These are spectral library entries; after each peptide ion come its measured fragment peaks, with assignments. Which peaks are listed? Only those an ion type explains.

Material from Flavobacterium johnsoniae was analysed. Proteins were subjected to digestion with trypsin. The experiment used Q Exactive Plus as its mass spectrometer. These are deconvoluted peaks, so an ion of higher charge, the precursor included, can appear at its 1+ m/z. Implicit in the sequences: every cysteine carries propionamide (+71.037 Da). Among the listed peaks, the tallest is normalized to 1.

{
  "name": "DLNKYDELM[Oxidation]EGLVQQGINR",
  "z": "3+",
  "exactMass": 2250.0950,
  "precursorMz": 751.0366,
  "x": [175.119,201.123,228.134,229.118,249.090,272.135,277.085,289.161,300.156,334.106,343.160,402.245,407.730,447.190,459.267,569.758,570.300,587.326,634.316,698.362,715.384,749.350,797.430,814.452,878.396,963.482,973.460,974.450,984.559,991.475,1113.595,1138.504,1260.575,1307.557,1324.570,1437.649],
  "ab": [0.072,0.229,0.073,0.085,0.068,0.041,0.085,0.130,0.033,0.062,0.037,0.040,0.033,0.035,0.432,0.052,0.051,0.441,0.048,0.245,1.000,0.142,0.047,0.957,0.305,0.040,0.042,0.046,0.425,0.265,0.188,0.036,0.118,0.034,0.338,0.061],
  "ann": ["y1","a2","int LN","b2","int M[Oxidation]E-CO","y2-NH3","int M[Oxidation]E","y2","int EGL","int M[Oxidation]EG","b3","y3","y7++","int LM[Oxidation]EG","y4","b9++","y5-NH3","y5","b5","y6-NH3","y6","b6","y7-NH3","y7","b7","a8","b8-H2O","b8-NH3","y9","b8","y10","b9","b11-CH4SO","b11-NH3","b11","b12"]
}
Match confidence: 0.99